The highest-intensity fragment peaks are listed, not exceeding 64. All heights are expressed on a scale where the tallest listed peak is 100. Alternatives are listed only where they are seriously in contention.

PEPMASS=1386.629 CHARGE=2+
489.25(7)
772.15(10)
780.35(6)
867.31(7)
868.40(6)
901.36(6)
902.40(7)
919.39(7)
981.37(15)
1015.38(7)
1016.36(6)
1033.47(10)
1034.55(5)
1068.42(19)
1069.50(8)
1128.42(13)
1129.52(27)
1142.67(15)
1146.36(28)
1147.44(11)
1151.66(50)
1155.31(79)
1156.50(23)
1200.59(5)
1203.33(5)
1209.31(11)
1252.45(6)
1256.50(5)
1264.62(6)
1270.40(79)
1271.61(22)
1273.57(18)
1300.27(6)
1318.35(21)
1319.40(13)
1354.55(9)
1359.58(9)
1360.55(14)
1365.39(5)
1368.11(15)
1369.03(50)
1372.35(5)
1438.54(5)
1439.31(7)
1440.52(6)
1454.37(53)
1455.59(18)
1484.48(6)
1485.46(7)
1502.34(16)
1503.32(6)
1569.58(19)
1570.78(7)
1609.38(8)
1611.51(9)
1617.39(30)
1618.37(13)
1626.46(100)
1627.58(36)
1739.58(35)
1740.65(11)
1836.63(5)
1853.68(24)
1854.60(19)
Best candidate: LLEDGEDFNLGDALDSSNSM(diox)QTIQK
Estimated probability: 85%
Other contenders: anything else 15%
Calculated monoisotopic mass: 2771.2443 Da | Matched intensity: 81% | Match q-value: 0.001 | Source protein: Keratin, type I cytoskeletal 18 (KRT18, P05783) | Residues: 383-407 | Observed mass: 2771.243 Da
Fragment assignments: y4 (489.25) | b7 (772.15) | y6 (780.35) | y7 (867.31) | b8-H2O (901.36) | b8 (919.39) | y8 (981.37) | b9-H2O (1015.38) | b9 (1033.47) | b9 iso1 (1034.55) | y9 (1068.42) | y9 iso1 (1069.50) | b10-H2O (1128.42) | b10-NH3 (1129.52) | b10 (1146.36) | b10 iso1 (1147.44) | y21^2 (1151.66) | y10 (1155.31) | y10 iso1 (1156.50) | b11 (1203.33) | y22^2 (1209.31) | y11-H2O (1252.45) | y11 (1270.40) | y23^2 (1273.57) | b12-H2O (1300.27) | b12 (1318.35) | b12 iso1 (1319.40) | y12-H2O (1365.39) | b13-NH3 (1372.35) | y13 (1454.37) | b14-H2O (1484.48) | b14-NH3 (1485.46) | b14 (1502.34) | b14 iso1 (1503.32) | y14 (1569.58) | y14 iso1 (1570.78) | y15-NH3 (1609.38) | b15 (1617.39) | b15 iso1 (1618.37) | y15 (1626.46) | y15 iso1 (1627.58) | y16 (1739.58) | y16 iso1 (1740.65) | y17-NH3 (1836.63) | y17 (1853.68) | y17 iso1 (1854.60)

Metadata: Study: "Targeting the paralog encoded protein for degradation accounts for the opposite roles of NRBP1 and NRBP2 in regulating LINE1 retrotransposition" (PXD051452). The sample comes from Homo sapiens. The sample: strain: MCF-7; material: cells; extract: immunoprecipitate, in-gel trypsin digest. Cleaved with trypsin. Fragment masses are of low resolution, good to about 0.5 m/z.